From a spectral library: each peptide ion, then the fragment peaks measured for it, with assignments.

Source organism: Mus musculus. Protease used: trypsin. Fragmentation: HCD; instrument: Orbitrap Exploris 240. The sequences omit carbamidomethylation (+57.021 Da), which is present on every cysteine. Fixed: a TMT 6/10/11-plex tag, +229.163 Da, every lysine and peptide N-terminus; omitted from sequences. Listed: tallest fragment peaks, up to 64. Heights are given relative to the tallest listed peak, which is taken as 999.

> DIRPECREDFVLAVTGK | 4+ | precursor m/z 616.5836
110.070 49
120.079 125 immonium F
143.116 58
230.167 395 intact tag
253.162 65
273.208 84
307.690 80 b3++
343.249 64
345.192 526 b1
376.270 236 y1
433.291 647 y2
443.563 109
444.296 47
467.558 891 b9+++
489.280 59
492.748 58
516.580 201 b10+++
528.740 329
534.337 999 y3
540.271 267
546.373 56
549.273 102
549.603 280 b11+++
577.964 147
587.297 227 b12+++
597.346 47 b3-NH3
601.977 57
602.274 64
610.975 185 b13+++
633.404 332 y4
637.809 84
651.805 82
654.392 97
670.816 47
674.429 48
675.432 55
692.319 417 b9-NH3++
694.349 76
700.831 308 b9++
704.439 304 y5
707.044 106 y16+++
708.346 94
729.870 56
743.864 94
744.366 100
765.852 218 b10-NH3++
774.365 125 b10++
787.292 60 int(PECRED)
801.387 61
807.420 55
809.901 134
815.385 158 b11-NH3++
817.521 106 y6
823.898 179 b11++
866.442 82
871.927 71 b12-NH3++
880.440 151 b12++
889.560 73
901.960 82
915.958 144 b13++
1063.653 58 y8
1073.679 80
1074.679 172
1077.689 77
Posterior probability: 0.99

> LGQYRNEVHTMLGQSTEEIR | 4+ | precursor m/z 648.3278
110.070 970 immonium H
116.069 30
136.074 39 immonium Y
157.095 47
158.090 43 y1-NH3
175.116 207 y1
186.084 29 int(GQ)
193.105 37
205.097 46 int(TM-CO)
217.134 25
221.100 34
230.166 78 intact tag
231.094 27 int(TE)
233.092 32 int(TM)
271.172 46 y2-NH3
288.199 192 y2
343.249 27 b1
417.239 76 y3
424.246 28 b5++
428.239 35
433.571 107
442.902 197 b9+++
461.249 194
461.910 89
467.252 75
470.581 289
476.584 196 b10+++
481.267 48 b6++
488.928 120
504.928 43
528.326 41 b3
531.790 224
545.290 28
545.787 885 b7++
581.324 180
594.823 28
595.321 999 b8++
635.555 68
635.756 32
641.854 32
655.336 28 b9-NH3++
663.849 342 b9++
692.359 139
700.374 42
705.366 123 b10-H2O++
714.372 102 b10++
734.355 314 y6
754.910 37
755.161 26
779.889 55 b11++
845.385 67 y7-NH3
862.412 91 y7
864.943 25 b13++
884.396 37
901.420 31 y8-H2O
902.406 89 y8-NH3
919.432 490 y8
1015.491 32 y9-NH3
1032.514 245 y9
1073.539 33 b7-NH3
1090.566 67 b7
1163.552 66 y10
1172.604 26 b8-NH3
1189.633 68 b8
Posterior probability: 0.99

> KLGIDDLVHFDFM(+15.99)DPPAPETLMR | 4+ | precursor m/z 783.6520
110.070 782 immonium H
120.079 185 immonium F
141.100 40 int(PA-CO)
169.095 33 int(PA)
175.116 112 y1
196.057 44
228.099 58
228.109 38
230.167 80 intact tag
266.146 57 int(PPA)
285.130 51 int(HF)
294.213 36 b1++
310.134 34 int(DPP)
328.144 33 int(PET)
350.755 33 b2++
373.691 65 y6++
376.270 73
382.145 49
400.156 138 int(HFD)
421.809 48
435.806 50 b4++
483.959 84 b9+++
489.352 60
493.319 103 b5++
506.260 164 y9++
520.283 114 y4
550.330 55
550.831 999 b6++
571.322 510 b11+++
587.419 45 b1
593.376 53
606.871 80
607.372 849 b7++
612.303 31
620.678 33
642.908 71
649.325 38 y5
656.405 50
656.905 784 b8++
669.689 32
681.030 38
686.364 130
707.695 72 b14+++
708.029 118 b14+++ isotope
711.436 47
725.435 119 b9++
729.347 34 y6-NH3
745.281 48
745.390 33
746.373 362 y6
817.409 106 y7
856.479 160 b11++
897.435 41 y8-NH3
912.445 35
914.461 490 y8
916.014 34
985.629 43 b5
993.504 37 y9-H2O
994.491 66 y9-NH3
1011.512 859 y9
1100.649 136 b6
1213.735 114 b7
1284.801 42 a8
1312.802 146 b8
Posterior probability: 0.99

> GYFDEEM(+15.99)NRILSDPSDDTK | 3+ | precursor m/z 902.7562
143.271 43
167.987 40
228.108 161
230.166 372 intact tag
254.121 43
290.344 47
373.779 44
376.270 96 y1
404.296 40
422.253 105 a2
450.248 89 b2
456.600 40
477.316 410 y2
569.320 64 a3
592.341 241 y3
597.312 77 b3
662.298 83
662.801 86
707.365 106 y4
710.329 42
712.338 462 b4
733.321 56
782.400 53
795.408 110 y12++
817.089 44
823.415 53
825.290 42
833.894 61
840.420 89
841.374 213 b5
852.746 45
853.079 115
857.738 65
867.414 96
873.437 66 y6-H2O
876.410 816
881.424 415 p-CH4SO+++
881.757 735 p-CH4SO+++ isotope
884.426 44
891.446 999 y6
900.894 52
908.410 147 b13++
942.424 60 a6
965.965 89
970.416 228 b6
1001.480 46
1026.469 83
1040.481 147
1047.961 51
1053.459 82 b7-CH4SO
1083.478 131
1094.323 45
1155.392 48
1206.590 48 y9
1208.053 69
1234.561 47
1243.071 161
1319.663 64 y10
1523.692 57
1594.693 156
1597.703 83
1752.823 62
1916.928 48
2085.591 49
Posterior probability: 0.99